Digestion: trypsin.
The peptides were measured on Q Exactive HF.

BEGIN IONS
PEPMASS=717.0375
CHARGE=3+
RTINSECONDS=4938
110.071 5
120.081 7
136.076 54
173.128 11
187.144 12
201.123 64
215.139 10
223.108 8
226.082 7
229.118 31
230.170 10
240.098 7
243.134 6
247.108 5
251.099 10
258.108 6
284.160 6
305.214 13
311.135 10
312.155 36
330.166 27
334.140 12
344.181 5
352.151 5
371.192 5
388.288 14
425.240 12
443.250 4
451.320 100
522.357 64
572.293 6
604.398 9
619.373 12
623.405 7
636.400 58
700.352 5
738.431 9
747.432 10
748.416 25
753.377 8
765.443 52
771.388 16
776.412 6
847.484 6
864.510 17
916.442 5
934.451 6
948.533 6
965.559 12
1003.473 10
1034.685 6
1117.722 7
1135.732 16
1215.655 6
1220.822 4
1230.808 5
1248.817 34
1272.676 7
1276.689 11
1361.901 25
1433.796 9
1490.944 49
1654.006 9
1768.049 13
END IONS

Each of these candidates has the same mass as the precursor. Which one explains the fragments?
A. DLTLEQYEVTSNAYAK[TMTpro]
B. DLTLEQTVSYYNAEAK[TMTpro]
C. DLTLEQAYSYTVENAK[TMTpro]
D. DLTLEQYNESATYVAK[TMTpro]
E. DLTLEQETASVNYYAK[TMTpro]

Option C. b and y ions with a match: 7 for A, 7 for B, 14 for C, 7 for D and 7 for E.

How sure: 99%
Annotated peaks: 451.320 [y1]; 522.357 [y2]; 201.123 [a2]; 636.400 [y3]; 136.076 [Y immonium]; 765.443 [y4]; 312.155 [b3-H2O]; 229.118 [b2]; 330.166 [b3]; 748.416 [y4-NH3]; 864.510 [y5]; 771.388 [b7]; 305.214 [intact tag]; 425.240 [b4-H2O]; 334.140 [internal-SYT-H2O]; 187.144 [internal-LT-CO]; 619.373 [y3-NH3]; 965.559 [y6]; 215.139 [internal-LT]; 747.432 [y4-H2O]; 1003.473 [b9-H2O]; 753.377 [b7-H2O]; 240.098 [internal-EQ-H2O]; 847.484 [y5-NH3]; 1215.655 [y8]; 572.293 [b5]; 243.134 [internal-LE]; 934.451 [b8]; 258.108 [internal-EQ]; 948.533 [y6-NH3]; 344.181 [internal-TLE]; 371.192 [internal-LEQ]; 700.352 [b6]; 352.151 [internal-SYT]; 916.442 [b8-H2O]; 443.250 [b4]